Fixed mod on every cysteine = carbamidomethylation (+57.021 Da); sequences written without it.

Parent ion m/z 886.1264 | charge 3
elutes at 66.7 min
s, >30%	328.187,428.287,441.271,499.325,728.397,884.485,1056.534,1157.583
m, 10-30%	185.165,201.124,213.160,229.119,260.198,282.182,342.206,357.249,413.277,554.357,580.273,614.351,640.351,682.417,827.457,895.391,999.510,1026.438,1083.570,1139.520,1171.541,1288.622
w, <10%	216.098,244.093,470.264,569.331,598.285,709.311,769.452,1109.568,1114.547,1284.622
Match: IVDILQSQGEITAMTGDGVNDAPALK
Reliability: confident
Runners-up: none found
Modifications: none
Bonds covered: 18 of 25
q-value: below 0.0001
Order not shown by the fragments: I1-V2, Q8-E10, I11-A13, P23-A24, L25-K26
Peak labels:
| m/z | ion |
|---|---|
| 185.165 | a(2) |
| 201.124 | internal DI-CO |
| 213.160 | b(2) |
| 216.098 | internal QS |
| 229.119 | internal DI |
| 260.198 | y(2) |
| 282.182 | internal PAL |
| 328.187 | b(3) |
| 413.277 | a(4) |
| 428.287 | y(4) |
| 441.271 | b(4) |
| 470.264 | internal DILQ |
| 499.325 | y(5) |
| 554.357 | b(5) |
| 614.351 | y(6) |
| 682.417 | b(6) |
| 728.397 | y(7) |
| 769.452 | b(7) |
| 827.457 | y(8) |
| 884.485 | y(9) |
| 999.510 | y(10) |
| 1056.534 | y(11) |
| 1083.570 | b(10) |
| 1157.583 | y(12) |
| 1288.622 | y(13) |

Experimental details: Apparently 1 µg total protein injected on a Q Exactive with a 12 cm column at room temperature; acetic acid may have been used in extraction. Protease for the digest: trypsin. Fragmentation = HCD.